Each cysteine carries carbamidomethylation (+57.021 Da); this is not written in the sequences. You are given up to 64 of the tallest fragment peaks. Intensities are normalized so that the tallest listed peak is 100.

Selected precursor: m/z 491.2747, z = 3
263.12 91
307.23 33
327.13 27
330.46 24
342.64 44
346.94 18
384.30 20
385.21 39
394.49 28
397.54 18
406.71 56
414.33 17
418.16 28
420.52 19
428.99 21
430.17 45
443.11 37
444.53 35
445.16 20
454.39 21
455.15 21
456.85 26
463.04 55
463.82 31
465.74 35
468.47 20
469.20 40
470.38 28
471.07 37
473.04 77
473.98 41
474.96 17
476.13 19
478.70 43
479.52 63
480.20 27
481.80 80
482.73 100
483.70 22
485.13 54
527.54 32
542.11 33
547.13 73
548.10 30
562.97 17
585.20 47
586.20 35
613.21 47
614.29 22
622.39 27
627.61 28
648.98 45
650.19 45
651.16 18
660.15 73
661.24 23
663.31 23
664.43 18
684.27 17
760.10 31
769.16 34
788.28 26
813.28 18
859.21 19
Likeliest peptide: KATQLAAQLEAEAK
Est. probability: 99%
Chemical formula: C63H110N18O22 | Precursor mass error: -1.3 ppm | Backbone bonds with an ion: 8 of 13 | Neutral mass: 1470.802 Da
Peak assignments:
- 307.23: b6 2+
- 342.64: b7 2+
- 346.94: y3
- 394.49: y7 2+
- 406.71: b8 2+
- 418.16: y4
- 428.99: b4
- 430.17: y8 2+
- 454.39: b9-H2O 2+
- 463.04: b9 2+
- 465.74: y9 2+
- 485.13: precursor-H2O 3+
- 527.54: b10 2+
- 542.11: b5
- 547.13: y5
- 548.10: y5 iso1
- 613.21: b6
- 614.29: b6 iso1
- 660.15: y6
- 661.24: y6 iso1
- 663.31: b13 2+ or y13-H2O 2+
- 684.27: b7
- 788.28: y7
- 859.21: y8

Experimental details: The material is from Ceratopteris richardii. Conditions of this sample: run type: fraction series; material: frond extract; extract: native extract, size exclusion chromatography. Protease for the digest: trypsin. MS used: Orbitrap Fusion. Fragment m/z values are accurate only to about 0.5.